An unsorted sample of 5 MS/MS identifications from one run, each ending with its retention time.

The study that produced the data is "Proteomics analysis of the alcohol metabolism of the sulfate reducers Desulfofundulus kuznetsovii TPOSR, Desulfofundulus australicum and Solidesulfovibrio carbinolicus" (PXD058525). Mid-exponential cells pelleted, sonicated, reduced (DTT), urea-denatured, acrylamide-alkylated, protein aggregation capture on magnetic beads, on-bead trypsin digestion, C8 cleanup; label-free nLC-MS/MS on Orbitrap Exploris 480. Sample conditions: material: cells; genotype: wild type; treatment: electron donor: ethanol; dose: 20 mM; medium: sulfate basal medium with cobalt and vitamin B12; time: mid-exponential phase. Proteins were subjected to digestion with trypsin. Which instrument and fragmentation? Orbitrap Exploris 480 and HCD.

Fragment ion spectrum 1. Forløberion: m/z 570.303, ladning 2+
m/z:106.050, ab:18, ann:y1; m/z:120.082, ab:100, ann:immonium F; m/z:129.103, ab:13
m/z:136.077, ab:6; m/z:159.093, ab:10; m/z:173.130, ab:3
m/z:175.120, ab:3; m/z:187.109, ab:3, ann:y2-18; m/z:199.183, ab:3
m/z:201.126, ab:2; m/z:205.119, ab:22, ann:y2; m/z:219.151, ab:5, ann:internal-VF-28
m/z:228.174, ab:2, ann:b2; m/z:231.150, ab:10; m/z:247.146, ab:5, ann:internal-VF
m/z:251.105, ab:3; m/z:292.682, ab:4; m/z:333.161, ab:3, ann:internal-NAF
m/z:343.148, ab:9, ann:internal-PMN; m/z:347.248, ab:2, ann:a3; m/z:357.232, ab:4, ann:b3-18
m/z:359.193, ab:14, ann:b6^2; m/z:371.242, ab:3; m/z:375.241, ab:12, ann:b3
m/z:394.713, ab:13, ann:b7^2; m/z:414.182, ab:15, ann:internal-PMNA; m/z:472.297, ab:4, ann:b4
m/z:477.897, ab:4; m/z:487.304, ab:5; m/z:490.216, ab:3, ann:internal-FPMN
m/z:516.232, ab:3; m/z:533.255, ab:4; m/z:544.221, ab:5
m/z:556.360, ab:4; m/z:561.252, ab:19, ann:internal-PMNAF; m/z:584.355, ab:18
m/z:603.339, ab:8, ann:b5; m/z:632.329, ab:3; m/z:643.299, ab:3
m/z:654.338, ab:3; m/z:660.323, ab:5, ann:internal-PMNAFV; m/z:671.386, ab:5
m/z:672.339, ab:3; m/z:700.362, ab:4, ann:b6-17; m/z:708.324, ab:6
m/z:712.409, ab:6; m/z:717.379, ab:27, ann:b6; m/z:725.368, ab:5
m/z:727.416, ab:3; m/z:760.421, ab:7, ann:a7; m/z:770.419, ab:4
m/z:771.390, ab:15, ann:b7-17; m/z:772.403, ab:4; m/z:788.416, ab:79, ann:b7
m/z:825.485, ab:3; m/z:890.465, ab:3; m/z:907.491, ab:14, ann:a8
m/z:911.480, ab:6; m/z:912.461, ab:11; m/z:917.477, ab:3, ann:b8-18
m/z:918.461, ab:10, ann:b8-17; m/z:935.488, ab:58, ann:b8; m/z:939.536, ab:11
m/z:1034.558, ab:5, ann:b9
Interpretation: KVFPMNAFVS - 0.99
Eluted at 30.1 min

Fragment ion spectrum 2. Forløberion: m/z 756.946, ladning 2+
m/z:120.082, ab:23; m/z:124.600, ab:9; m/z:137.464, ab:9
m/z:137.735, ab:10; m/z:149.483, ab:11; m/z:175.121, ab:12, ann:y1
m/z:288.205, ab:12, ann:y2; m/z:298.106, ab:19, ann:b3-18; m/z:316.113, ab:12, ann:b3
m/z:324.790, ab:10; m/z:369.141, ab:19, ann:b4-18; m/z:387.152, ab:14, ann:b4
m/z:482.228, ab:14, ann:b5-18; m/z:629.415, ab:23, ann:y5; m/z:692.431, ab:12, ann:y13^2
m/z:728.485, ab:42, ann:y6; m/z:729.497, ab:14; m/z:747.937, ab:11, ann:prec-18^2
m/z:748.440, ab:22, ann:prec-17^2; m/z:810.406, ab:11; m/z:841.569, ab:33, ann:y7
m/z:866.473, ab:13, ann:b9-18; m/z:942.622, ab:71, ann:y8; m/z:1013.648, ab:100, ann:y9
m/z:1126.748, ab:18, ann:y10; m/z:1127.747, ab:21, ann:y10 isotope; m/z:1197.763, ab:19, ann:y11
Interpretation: EGEALATLVVNKLR - 0.99
Eluted at 52.5 min

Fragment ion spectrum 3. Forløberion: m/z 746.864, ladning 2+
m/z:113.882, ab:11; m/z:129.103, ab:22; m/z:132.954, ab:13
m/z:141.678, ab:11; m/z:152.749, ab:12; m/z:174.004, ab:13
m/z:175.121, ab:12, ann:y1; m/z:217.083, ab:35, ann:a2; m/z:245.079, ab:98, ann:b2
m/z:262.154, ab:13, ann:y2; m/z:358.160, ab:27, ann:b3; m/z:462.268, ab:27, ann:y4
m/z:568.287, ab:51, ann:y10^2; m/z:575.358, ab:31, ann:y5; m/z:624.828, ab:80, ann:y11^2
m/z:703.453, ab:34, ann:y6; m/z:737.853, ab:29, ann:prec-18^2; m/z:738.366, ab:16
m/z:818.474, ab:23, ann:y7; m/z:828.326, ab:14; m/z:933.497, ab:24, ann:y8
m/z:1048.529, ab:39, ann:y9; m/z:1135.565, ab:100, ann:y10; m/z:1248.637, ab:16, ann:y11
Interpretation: DELSDDDKLTVSR - 0.99
Eluted at 46.0 min

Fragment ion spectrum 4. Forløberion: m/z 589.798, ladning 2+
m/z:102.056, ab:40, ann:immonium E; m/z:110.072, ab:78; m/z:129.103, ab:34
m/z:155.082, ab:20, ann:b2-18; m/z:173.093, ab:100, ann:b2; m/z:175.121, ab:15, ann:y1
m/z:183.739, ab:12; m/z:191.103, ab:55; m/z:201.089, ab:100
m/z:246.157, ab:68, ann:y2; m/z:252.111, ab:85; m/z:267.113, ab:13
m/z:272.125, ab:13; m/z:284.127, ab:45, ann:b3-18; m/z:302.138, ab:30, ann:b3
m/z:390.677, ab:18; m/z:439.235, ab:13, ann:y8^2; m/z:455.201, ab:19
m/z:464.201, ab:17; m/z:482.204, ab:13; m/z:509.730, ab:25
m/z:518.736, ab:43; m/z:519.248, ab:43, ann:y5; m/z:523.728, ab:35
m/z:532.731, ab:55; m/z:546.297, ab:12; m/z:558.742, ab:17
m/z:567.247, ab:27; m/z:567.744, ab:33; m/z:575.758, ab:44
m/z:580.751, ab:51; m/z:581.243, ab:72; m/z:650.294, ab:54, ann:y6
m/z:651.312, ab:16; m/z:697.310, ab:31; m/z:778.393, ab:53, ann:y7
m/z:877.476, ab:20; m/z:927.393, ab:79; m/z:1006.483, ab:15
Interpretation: ATEVKMTGDAR - 0.99
Eluted at 7.2 min

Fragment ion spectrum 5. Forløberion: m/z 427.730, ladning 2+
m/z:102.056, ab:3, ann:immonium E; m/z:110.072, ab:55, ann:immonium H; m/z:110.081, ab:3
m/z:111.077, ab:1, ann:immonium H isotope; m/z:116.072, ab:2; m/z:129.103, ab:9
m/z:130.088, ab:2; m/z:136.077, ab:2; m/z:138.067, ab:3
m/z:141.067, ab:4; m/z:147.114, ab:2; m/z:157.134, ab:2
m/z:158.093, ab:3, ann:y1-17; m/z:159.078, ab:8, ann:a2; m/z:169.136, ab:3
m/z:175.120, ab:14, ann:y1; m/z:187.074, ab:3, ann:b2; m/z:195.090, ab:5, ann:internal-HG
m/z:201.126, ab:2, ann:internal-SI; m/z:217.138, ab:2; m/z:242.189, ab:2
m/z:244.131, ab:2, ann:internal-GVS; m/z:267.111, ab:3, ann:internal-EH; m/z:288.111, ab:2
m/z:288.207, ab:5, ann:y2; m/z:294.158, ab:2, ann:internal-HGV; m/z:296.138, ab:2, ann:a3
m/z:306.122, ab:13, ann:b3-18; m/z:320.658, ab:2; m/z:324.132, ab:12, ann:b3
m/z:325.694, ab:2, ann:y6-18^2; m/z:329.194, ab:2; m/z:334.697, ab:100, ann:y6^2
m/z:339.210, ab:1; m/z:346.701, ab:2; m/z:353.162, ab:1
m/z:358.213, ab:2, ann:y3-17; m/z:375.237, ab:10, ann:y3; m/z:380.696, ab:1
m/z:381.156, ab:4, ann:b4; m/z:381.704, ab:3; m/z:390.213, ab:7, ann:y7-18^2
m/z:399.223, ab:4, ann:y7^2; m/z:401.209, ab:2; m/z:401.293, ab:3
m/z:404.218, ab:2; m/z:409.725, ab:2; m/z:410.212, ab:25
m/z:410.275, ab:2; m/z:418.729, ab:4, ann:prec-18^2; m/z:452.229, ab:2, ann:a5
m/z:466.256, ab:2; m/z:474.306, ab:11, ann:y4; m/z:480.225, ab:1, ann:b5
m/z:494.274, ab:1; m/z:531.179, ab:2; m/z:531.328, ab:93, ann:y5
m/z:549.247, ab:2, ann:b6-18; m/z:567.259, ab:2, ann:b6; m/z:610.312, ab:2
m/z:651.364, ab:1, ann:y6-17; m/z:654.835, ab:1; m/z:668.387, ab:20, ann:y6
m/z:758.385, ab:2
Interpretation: GEHGVSIR - 0.99
Eluted at 10.2 min